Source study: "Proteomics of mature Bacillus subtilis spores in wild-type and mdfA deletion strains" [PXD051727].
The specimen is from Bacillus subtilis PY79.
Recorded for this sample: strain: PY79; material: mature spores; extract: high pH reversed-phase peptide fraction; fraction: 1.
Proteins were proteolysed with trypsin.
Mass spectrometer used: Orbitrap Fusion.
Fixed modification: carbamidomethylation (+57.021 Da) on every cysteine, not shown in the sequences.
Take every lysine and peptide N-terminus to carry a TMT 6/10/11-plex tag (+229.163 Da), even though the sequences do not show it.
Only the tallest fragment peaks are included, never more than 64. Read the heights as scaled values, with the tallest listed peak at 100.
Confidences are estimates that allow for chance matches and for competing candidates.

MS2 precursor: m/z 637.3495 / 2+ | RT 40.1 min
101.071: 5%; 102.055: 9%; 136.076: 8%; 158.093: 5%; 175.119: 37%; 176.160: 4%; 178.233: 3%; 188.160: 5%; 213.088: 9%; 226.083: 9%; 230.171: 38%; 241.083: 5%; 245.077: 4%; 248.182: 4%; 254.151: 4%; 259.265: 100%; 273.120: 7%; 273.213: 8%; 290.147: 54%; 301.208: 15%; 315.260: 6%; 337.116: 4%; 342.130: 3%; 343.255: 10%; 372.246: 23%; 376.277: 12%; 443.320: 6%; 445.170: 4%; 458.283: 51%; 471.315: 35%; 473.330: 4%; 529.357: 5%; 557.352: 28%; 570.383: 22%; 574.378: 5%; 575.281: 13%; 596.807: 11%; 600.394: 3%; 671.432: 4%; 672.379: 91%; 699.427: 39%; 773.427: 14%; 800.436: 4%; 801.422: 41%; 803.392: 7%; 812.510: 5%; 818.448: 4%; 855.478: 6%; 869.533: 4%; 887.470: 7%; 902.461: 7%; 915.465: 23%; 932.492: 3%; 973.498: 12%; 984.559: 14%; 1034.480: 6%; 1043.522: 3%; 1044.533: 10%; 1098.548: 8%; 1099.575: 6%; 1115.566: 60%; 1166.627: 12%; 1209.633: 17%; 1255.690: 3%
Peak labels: 175.119 -> y1, 290.147 -> y2, 575.281 -> y5, 803.392 -> y7, 902.461 -> y8, 973.498 -> y9, 301.208 -> b1, 372.246 -> b2, 471.315 -> b3, 570.383 -> b4, 699.427 -> b5, 812.510 -> b6, 869.533 -> b7, 984.559 -> b8, 158.093 -> y1-NH3, 273.120 -> y2-NH3, 445.170 -> y4-NH3, 273.213 -> a1, 443.320 -> a3, 671.432 -> a5, 102.055 -> imm E, 230.171 -> whole tag
Sequences that fit:
1. AAVVEIGDDR: high, 99%
Mods: only the fixed ones; Mass error: -2.5 ppm; Bonds covered: 9 of 9; Source protein: Peptide deformylase 1 (defA, P94462); Residues: 58-67; Observed mass: 1272.684 Da; Residues whose order the peaks leave open: none